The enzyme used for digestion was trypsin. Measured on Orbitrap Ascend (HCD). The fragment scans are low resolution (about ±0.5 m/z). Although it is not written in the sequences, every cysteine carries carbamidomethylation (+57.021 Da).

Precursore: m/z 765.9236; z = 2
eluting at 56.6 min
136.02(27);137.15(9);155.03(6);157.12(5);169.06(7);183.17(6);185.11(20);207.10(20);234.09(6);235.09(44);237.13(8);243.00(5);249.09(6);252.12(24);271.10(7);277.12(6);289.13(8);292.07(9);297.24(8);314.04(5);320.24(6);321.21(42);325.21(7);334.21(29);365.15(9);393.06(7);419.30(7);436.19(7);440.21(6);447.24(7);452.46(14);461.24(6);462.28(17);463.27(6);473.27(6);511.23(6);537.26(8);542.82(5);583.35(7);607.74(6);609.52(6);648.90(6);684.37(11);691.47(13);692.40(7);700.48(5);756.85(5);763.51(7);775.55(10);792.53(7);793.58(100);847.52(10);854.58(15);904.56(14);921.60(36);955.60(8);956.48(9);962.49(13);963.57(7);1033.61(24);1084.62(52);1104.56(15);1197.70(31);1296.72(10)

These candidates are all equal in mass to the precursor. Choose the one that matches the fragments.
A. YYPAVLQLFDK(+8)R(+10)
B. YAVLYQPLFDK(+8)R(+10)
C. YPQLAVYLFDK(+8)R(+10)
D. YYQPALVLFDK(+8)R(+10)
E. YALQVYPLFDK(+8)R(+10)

Answer: B
Series b and y, matched ions: 5 for A, 16 for B, 5 for C, 5 for D and 10 for E.

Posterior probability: 99%
Peak labels: 793.58: y6 | 1084.62: y8 | 235.09: b2 | 321.21: y2 | 921.60: y7 | 1197.70: y9 | 334.21: b3 | 207.10: a2 | 185.11: y1 | 452.46: y7-H2O 2+ | 904.56: y7-NH3 | 684.37: y11 2+ | 775.55: y6-H2O | 1296.72: y10 | 447.24: b4 | 436.19: y3 | 583.35: y4 | 648.90: y10 2+ | 461.24: y7 2+ | 756.85: precursor-H2O 2+ | 542.82: y8 2+